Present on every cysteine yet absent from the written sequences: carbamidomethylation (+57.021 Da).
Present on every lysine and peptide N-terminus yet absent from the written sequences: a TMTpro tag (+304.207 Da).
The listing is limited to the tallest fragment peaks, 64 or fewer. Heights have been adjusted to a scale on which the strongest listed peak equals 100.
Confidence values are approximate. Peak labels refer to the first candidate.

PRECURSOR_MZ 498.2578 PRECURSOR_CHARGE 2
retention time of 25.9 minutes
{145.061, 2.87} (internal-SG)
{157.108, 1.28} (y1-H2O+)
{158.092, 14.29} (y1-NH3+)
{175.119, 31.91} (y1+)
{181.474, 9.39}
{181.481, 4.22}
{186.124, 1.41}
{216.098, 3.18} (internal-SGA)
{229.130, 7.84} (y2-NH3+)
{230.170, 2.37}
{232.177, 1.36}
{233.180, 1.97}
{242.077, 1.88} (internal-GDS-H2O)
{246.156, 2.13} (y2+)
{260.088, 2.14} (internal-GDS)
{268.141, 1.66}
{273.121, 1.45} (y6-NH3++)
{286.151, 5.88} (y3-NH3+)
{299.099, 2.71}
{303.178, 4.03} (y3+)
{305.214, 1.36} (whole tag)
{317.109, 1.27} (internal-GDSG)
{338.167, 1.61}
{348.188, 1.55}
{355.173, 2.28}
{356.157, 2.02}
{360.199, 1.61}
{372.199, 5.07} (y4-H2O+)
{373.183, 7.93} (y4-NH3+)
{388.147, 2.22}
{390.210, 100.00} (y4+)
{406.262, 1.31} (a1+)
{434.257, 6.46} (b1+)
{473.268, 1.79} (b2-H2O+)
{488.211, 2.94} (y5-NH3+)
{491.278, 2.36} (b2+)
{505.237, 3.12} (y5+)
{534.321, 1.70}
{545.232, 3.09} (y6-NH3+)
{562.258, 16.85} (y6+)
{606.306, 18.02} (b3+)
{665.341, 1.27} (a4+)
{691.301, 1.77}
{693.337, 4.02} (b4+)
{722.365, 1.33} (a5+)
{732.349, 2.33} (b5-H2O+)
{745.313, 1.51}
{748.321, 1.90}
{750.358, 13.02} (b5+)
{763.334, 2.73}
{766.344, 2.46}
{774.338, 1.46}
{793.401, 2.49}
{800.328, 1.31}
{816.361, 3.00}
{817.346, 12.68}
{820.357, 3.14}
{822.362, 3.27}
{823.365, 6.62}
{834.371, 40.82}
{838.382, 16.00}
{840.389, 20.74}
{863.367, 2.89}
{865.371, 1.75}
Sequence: EGDSGAR
Confidence: 99%
Competing matches: none found
Theoretical neutral mass: 994.5004 Da | Share of listed intensity explained: 62% | Backbone bonds with an ion: 6 of 6 | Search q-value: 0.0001 | Precursor neutral mass: 994.501 Da

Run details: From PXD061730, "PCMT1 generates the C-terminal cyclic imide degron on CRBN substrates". The study covers Homo sapiens and Mus musculus. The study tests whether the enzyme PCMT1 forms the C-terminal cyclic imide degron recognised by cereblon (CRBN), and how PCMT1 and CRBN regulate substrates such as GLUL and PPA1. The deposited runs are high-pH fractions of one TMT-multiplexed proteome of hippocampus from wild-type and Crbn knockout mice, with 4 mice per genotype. The sample: run type: fraction series; material: hippocampus; tmt channels: wild type and Crbn knockout mice (4 each); fraction: 7. Digested with trypsin. Which instrument and fragmentation? Orbitrap Eclipse and HCD.